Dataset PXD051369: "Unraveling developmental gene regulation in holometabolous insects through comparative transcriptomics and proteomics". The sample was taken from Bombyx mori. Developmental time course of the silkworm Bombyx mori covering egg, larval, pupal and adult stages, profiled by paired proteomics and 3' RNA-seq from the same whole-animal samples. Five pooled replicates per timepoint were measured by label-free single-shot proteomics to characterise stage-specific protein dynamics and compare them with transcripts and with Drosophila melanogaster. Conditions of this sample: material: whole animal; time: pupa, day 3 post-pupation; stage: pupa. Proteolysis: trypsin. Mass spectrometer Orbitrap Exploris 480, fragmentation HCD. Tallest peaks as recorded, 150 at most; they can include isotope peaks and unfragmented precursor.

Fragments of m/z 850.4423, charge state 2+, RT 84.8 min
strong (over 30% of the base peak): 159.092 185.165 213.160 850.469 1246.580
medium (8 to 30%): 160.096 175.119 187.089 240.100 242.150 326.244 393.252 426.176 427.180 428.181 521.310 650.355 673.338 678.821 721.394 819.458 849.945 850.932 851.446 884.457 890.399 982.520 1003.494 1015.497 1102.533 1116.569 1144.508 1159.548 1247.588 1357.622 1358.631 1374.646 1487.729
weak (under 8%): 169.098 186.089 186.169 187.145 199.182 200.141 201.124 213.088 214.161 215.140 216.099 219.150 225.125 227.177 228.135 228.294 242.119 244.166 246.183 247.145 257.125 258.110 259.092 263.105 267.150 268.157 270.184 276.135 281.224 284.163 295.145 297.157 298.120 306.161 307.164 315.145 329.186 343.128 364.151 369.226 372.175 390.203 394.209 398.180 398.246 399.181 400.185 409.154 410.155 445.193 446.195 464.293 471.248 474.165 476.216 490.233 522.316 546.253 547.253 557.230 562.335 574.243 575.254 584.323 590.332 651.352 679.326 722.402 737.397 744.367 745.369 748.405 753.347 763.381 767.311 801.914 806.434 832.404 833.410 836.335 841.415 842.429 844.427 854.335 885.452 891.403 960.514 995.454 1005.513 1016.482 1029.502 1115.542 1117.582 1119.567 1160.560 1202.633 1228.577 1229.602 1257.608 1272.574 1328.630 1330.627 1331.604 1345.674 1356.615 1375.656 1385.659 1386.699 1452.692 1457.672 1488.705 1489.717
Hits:
- VIIQSGSMYAEGAFVK (99%)
Modified residues: none
Intensity explained: 42%
Backbone bonds with an ion: 13 of 15
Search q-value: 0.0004
From protein: Antennal esterase (100462952, D9ILE0)
Peak assignments:
* 185.17 = a2
* 186.17 = a2 iso1
* 199.18 = int(II-CO)
* 213.16 = b2
* 214.16 = b2 iso1
* 216.10 = int(QS)
* 219.15 = int(FV-CO)
* 227.18 = int(II)
* 240.10 = int(AEG-H2O)
* 242.15 = int(IQ)
* 246.18 = y2
* 247.15 = int(FV)
* 258.11 = int(AEG)
* 276.14 = int(GAF)
* 326.24 = b3
* 329.19 = int(IQS)
* 364.15 = int(YAE)
* 393.25 = y3
* 464.29 = y4
* 521.31 = y5
* 522.32 = y5 iso1
* 650.36 = y6
* 678.82 = y13-H2O^2
* 679.33 = y13-H2O^2 iso1
* 721.39 = y7
* 722.40 = y7 iso1
* 744.37 = y14^2
* 884.46 = y8
* 885.45 = y8 iso1
* 1015.50 = y9
* 1102.53 = y10
* 1159.55 = y11
* 1160.56 = y11 iso1
* 1228.58 = y12-H2O
* 1246.58 = y12
* 1247.59 = y12 iso1
* 1356.62 = y13-H2O
* 1357.62 = y13-NH3
* 1358.63 = y13-NH3 iso1
* 1374.65 = y13
* 1375.66 = y13 iso1
* 1487.73 = y14